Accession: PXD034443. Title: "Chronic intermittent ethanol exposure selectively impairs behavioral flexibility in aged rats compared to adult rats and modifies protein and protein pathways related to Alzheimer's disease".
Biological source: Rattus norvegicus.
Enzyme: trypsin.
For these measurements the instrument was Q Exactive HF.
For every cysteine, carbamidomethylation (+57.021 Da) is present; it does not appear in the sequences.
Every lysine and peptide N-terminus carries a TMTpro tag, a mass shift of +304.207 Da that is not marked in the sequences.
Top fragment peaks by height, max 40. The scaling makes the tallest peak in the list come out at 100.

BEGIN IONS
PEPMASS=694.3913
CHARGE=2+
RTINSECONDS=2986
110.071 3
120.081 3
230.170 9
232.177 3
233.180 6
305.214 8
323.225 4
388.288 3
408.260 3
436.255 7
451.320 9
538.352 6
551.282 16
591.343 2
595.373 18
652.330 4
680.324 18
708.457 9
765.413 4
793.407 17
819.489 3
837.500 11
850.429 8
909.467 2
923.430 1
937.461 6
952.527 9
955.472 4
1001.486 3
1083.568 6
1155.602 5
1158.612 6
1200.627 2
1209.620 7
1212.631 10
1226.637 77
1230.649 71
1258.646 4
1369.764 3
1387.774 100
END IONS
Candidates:
1. MDELGSK	firm
Formula: C47[13C]14H104N10[15N]4O19S | Mass error: +0.5 ppm | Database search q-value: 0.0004 | Precursor neutral mass: 1386.768 Da | Order not shown by the fragments: none
Assignments: [(1387.774, "precursor"), (680.324, "b3"), (595.373, "y3"), (793.407, "b4"), (551.282, "b2"), (837.500, "y5"), (708.457, "y4"), (451.320, "y1"), (952.527, "y6"), (850.429, "b5"), (305.214, "tag ion"), (436.255, "b1"), (937.461, "b6"), (538.352, "y2"), (652.330, "a3"), (765.413, "a4"), (408.260, "a1"), (819.489, "y5-H2O"), (909.467, "a6")]